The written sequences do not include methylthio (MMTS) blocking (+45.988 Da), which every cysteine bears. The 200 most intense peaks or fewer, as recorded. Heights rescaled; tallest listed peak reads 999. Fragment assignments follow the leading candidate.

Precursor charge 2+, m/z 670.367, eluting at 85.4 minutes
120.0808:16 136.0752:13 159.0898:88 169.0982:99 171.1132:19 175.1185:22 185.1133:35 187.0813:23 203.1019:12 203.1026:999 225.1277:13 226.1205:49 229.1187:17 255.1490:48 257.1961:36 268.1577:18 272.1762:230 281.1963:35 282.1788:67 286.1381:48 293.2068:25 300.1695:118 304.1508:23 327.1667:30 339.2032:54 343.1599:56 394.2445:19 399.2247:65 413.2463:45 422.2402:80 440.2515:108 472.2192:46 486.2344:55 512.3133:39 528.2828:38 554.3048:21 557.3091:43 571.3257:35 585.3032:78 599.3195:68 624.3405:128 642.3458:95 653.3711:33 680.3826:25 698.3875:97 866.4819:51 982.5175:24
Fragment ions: 203.10 y2 +PS | 304.15 y3 +T | 642.35 y7 | 300.17 b2 +WI | 528.28 b4 +LD | 599.32 b5 +A | 698.39 b6 +V | 866.48 b8 +PA | 286.14 y3-H2O | 343.16 y4-H2O | 624.34 y7-H2O | 680.38 b6-H2O | 272.18 a2 | 571.33 a5 | 169.10 internal-PA | 171.11 internal-AV | 229.12 internal-LD | 282.18 internal-PAI | 339.20 internal-AVPA | 399.22 internal-LDAV | 440.25 internal-PAIGT | 159.09 immonium W
Match: WILDAVPAIGTPS [0.99]
Modified residues: none | Molecular formula: C63H98N14O18 | Monoisotopic mass: 1338.7184 Da | Bonds covered: 7 of 12 | Neutral mass: 1338.719 Da | Residues whose order the peaks leave open: W1-I2, L3-D4, P7-A8, I9-G10, P12-S13

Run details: This sample is of Acipenser baerii origin. The digest was prepared with trypsin. Mass spectrometer: Orbitrap Exploris 480.